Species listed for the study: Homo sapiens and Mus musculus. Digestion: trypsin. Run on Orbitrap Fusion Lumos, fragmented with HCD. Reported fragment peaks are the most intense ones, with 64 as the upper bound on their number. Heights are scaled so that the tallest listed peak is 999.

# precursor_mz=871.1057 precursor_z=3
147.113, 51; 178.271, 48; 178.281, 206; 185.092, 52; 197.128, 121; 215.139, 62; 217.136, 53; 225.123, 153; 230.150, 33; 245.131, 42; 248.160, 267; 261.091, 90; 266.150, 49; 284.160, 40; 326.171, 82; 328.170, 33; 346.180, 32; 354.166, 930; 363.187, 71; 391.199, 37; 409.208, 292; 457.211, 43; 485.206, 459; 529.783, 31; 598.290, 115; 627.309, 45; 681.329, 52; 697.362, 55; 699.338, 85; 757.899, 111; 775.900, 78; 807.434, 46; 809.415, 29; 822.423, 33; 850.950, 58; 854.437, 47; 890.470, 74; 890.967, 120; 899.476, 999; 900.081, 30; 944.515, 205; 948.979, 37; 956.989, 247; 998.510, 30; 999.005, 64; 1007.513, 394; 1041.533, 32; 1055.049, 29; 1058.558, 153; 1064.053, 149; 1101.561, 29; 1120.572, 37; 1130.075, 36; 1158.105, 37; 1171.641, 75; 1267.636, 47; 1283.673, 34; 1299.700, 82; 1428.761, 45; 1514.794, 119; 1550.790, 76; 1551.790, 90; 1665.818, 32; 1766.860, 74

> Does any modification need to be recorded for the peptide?
Yes, the peptide carries cyclisation to pyroglutamate on the N-terminus.

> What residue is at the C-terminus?
Lysine, K.

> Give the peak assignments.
[(147.113, "y1"), (185.092, "internal-PS"), (197.128, "a2"), (215.139, "internal-LT"), (217.136, "internal-ML-CO"), (225.123, "b2"), (230.150, "y2-H2O"), (245.131, "internal-ML"), (248.160, "y2"), (261.091, "internal-EM"), (266.150, "internal-PSV-H2O"), (284.160, "internal-PSV"), (326.171, "a3"), (328.170, "internal-MLT-H2O"), (346.180, "internal-MLT"), (354.166, "b3"), (363.187, "y3"), (457.211, "a4"), (485.206, "b4"), (529.783, "y9²⁺"), (598.290, "b5"), (627.309, "internal-PSVSQQ"), (681.329, "b6-H2O"), (697.362, "internal-PRNTID"), (699.338, "b6"), (757.899, "y13²⁺"), (807.434, "y14²⁺"), (850.950, "y15²⁺"), (890.470, "y16-H2O²⁺"), (890.967, "y16-NH3²⁺"), (899.476, "y16²⁺"), (944.515, "y8"), (956.989, "y17²⁺"), (998.510, "y18-H2O²⁺"), (999.005, "y18-NH3²⁺"), (1007.513, "y18²⁺"), (1041.533, "y9-NH3"), (1055.049, "y19-H2O²⁺"), (1058.558, "y9"), (1064.053, "y19²⁺"), (1120.572, "y20-H2O²⁺"), (1171.641, "y10"), (1299.700, "y11"), (1514.794, "y13")]

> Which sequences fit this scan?
  [Gln->pyro-Glu]-QLEMLTDPSVSQQINPRNTIDTK (confident, 99%)

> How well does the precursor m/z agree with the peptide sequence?
Calculated m/z 871.1059 implies an error of -0.3 ppm.

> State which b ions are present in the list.
b2, b3, b4, b5 and b6.